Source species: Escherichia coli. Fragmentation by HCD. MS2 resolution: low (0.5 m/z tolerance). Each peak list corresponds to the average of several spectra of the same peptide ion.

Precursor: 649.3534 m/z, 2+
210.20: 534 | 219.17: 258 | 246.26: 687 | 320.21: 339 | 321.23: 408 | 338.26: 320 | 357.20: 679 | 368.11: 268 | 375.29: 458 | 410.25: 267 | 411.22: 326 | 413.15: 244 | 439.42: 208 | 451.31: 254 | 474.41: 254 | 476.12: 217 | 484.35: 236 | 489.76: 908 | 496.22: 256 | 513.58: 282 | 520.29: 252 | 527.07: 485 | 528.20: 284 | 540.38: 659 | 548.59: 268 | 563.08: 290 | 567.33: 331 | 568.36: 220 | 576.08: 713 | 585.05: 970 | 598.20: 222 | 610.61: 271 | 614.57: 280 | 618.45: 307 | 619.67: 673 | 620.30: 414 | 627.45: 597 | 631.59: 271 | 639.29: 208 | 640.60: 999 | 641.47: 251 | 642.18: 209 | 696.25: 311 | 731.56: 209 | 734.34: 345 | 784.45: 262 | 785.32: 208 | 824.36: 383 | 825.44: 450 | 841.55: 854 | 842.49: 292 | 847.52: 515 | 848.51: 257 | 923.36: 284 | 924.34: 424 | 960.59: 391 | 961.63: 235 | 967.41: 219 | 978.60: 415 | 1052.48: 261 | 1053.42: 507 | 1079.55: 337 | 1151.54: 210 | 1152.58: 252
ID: FATHGGYLL[Label:13C(6)]QGK
How sure: 0.99
Modifications: a heavy SILAC label on L9; Elemental formula: C54[13C]6H90N16O16; Calculated monoisotopic mass: 1296.6922 Da; Intensity explained: 33%; Bonds covered: 8 of 11; Order not fixed by the main ion series: G6-Y7, L9-G11
Explained peaks:
219.17  b(2)
320.21  b(3)
451.31  y(4)
489.76  y(9)^2
496.22  b(5)-18
540.38  y(10)^2
576.08  y(11)^2
640.60  prec-18^2
734.34  b(7)
784.45  y(7)
841.55  y(8)
842.49  y(8) isotope
847.52  b(8)
848.51  b(8) isotope
978.60  y(9)
1079.55  y(10)
1151.54  b(11)